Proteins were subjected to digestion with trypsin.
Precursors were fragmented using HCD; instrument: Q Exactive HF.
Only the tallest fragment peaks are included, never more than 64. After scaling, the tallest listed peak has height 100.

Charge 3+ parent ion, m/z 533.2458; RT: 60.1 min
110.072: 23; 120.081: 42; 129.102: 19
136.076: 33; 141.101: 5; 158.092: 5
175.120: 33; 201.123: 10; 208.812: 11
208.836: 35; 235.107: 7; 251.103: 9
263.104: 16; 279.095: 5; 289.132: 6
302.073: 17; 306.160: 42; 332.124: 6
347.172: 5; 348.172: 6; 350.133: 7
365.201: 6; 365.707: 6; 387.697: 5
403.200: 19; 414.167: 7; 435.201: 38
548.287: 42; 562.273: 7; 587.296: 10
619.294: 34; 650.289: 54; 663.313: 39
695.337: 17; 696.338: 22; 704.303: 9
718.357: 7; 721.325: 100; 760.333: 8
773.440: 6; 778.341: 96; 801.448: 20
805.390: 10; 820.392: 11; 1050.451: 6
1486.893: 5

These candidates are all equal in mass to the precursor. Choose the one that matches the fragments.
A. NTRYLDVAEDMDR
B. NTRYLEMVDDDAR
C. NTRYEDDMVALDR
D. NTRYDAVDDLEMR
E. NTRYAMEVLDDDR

D

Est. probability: 99%
Fragment matches: 175.120 y1, 306.160 y2, 435.201 y3, 548.287 y4, 663.313 y5, 778.341 y6, 650.289 b5, 721.325 b6, 820.392 b7, 1050.451 b9, 158.092 y1-17, 289.132 y2-17, 760.333 y6-18, 704.303 b6-17, 350.133 internal YDA, 136.076 Y immonium